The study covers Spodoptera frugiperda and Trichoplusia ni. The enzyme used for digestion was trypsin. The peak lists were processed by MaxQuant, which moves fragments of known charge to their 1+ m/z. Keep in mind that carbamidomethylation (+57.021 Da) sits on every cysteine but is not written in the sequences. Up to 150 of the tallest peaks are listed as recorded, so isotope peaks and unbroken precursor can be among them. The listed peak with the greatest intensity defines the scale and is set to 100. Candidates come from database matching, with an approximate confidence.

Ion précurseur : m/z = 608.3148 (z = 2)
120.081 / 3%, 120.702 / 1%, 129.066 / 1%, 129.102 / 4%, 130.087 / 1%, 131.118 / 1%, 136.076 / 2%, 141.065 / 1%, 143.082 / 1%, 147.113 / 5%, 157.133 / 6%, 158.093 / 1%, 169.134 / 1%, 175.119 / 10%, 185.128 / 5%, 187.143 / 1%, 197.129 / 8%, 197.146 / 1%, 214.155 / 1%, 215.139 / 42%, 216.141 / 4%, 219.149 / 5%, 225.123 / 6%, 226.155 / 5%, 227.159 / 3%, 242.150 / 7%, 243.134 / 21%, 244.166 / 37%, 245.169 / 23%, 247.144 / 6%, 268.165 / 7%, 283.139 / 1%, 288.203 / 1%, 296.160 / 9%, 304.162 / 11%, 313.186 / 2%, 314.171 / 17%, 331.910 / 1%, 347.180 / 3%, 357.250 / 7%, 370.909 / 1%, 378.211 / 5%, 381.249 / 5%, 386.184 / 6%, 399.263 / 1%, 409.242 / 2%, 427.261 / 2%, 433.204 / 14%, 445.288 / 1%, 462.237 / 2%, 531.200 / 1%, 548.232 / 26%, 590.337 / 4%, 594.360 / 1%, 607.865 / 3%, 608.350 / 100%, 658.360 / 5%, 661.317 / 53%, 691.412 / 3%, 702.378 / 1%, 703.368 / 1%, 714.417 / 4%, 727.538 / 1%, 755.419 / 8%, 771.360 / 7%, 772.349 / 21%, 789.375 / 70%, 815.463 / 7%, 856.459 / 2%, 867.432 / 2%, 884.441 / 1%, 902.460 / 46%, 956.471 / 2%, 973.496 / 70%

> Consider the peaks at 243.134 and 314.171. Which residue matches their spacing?
They sit 71.037 apart, and that matches alanine (A) (residue mass 71.037).

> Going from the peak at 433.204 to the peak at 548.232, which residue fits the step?
The observed gap, 115.028, agrees with the residue mass of aspartate (D), 115.027.

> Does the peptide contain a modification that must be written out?
Negative.

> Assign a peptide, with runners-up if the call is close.
1) ELALQLDEER	0.99

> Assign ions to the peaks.
157.133 → internal LA-CO
158.093 → y1-NH3
175.119 → y1
185.128 → internal LA
214.155 → internal LQ-CO
215.139 → a2
216.141 → a2 isotope
225.123 → b2-H2O
242.150 → internal LQ
243.134 → b2
296.160 → b3-H2O
304.162 → y2
313.186 → internal ALQ
314.171 → b3
386.184 → y6-H2O++
409.242 → b4-H2O
433.204 → y3
531.200 → y4-NH3
548.232 → y4
661.317 → y5
771.360 → y6-H2O
772.349 → y6-NH3
789.375 → y6
884.441 → y7-H2O
902.460 → y7
956.471 → y8-NH3
973.496 → y8

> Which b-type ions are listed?
b2 and b3.

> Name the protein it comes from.
LOW QUALITY PROTEIN: myosin heavy chain, non-muscle (LOC118264677, A0A9R0E7Q1, Spodoptera frugiperda), residues 1853 to 1862 (not unique: other genes encoding it, 2).

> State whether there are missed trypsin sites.
None were missed.

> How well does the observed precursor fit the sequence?
With a calculated m/z of 608.3144, the error comes to +0.6 ppm.